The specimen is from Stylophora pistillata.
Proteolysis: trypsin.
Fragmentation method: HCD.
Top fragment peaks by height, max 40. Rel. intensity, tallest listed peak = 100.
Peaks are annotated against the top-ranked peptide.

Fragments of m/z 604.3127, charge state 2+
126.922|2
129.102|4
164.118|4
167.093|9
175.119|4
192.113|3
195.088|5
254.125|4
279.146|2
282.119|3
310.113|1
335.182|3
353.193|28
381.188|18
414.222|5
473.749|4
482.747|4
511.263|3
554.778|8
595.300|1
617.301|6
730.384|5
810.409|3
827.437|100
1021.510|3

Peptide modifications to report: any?
No, none.

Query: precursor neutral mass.
Neutral mass: 1206.611 Da; formula: (m/z − 1.00728) × 2.

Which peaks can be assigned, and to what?
175.119 y1 +R
617.301 y5
730.384 y6 +L
827.437 y7 +P
414.222 y7^2
482.747 y8^2 +H
1021.510 y9 +G
511.263 y9^2
554.778 y10^2 +S
381.188 b4
810.409 y7-NH3
473.749 y8-H2O^2
353.193 a4
167.093 internal-GH-CO
195.088 internal-GH
282.119 internal-SGH

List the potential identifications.
VSGHPLAQNER, confident, 99%

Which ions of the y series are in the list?
y1, y5, y6, y7, y8, y9 and y10.

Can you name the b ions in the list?
b4.